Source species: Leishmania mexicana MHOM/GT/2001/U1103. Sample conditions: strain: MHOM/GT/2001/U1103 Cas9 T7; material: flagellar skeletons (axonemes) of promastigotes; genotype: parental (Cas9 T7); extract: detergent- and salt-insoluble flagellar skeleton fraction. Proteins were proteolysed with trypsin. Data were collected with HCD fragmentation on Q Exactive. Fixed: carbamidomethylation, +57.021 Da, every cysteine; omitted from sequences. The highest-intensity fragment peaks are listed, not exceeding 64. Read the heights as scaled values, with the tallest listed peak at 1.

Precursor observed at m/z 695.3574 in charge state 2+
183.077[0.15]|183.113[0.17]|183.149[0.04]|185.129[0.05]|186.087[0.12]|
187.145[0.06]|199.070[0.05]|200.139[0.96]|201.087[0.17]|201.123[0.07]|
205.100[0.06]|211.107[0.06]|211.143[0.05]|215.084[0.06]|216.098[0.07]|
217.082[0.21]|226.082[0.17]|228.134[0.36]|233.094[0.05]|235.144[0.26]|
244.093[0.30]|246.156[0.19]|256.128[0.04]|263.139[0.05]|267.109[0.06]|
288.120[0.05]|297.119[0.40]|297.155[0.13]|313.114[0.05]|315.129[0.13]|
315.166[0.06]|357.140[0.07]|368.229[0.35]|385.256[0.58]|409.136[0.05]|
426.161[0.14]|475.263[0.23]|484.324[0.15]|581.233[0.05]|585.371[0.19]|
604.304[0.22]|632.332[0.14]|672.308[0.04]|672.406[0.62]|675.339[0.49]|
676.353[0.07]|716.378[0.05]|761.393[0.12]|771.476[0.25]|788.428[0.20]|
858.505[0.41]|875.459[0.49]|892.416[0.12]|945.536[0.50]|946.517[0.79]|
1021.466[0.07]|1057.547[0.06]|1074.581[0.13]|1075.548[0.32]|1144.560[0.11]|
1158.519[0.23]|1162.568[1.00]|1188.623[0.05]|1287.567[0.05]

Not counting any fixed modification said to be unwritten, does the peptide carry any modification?
None.

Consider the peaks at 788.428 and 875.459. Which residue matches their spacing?
The interval measures 87.031 and matches serine (S), residue mass 87.032.

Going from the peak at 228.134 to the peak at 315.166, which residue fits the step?
Gap: 87.032 | Match: serine (S) | Residue mass: 87.032

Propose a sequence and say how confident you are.
NISEASLAETQAR [good]

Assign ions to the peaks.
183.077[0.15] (?)|183.113[0.17] (?)|183.149[0.04] (?)|185.129[0.05] (?)|186.087[0.12] (?)|
187.145[0.06] (?)|199.070[0.05] (?)|200.139[0.96] (a2)|201.087[0.17] (?)|201.123[0.07] (?)|
205.100[0.06] (?)|211.107[0.06] (b2-NH3)|211.143[0.05] (?)|215.084[0.06] (?)|216.098[0.07] (?)|
217.082[0.21] (?)|226.082[0.17] (?)|228.134[0.36] (b2)|233.094[0.05] (?)|235.144[0.26] (?)|
244.093[0.30] (?)|246.156[0.19] (y2)|256.128[0.04] (?)|263.139[0.05] (?)|267.109[0.06] (?)|
288.120[0.05] (internal-SEA)|297.119[0.40] (?)|297.155[0.13] (b3-H2O)|313.114[0.05] (?)|315.129[0.13] (?)|
315.166[0.06] (b3)|357.140[0.07] (?)|368.229[0.35] (?)|385.256[0.58] (?)|409.136[0.05] (?)|
426.161[0.14] (?)|475.263[0.23] (y4)|484.324[0.15] (?)|581.233[0.05] (?)|585.371[0.19] (?)|
604.304[0.22] (y5)|632.332[0.14] (?)|672.308[0.04] (?)|672.406[0.62] (?)|675.339[0.49] (y6)|
676.353[0.07] (?)|716.378[0.05] (?)|761.393[0.12] (?)|771.476[0.25] (?)|788.428[0.20] (y7)|
858.505[0.41] (?)|875.459[0.49] (y8)|892.416[0.12] (?)|945.536[0.50] (?)|946.517[0.79] (?)|
1021.466[0.07] (?)|1057.547[0.06] (?)|1074.581[0.13] (?)|1075.548[0.32] (y10)|1144.560[0.11] (b11)|
1158.519[0.23] (?)|1162.568[1.00] (y11)|1188.623[0.05] (?)|1287.567[0.05] (?)
Looks chimeric with: EANESSVSTVPLR, 2+, precursor 694.85. Ions: b2 201.087; b3 315.129; y3 385.256; y4 484.324; y5 585.371; y6 672.406; y7 771.476; y8 858.505; y9 945.536; y10 1074.581; y11 1188.623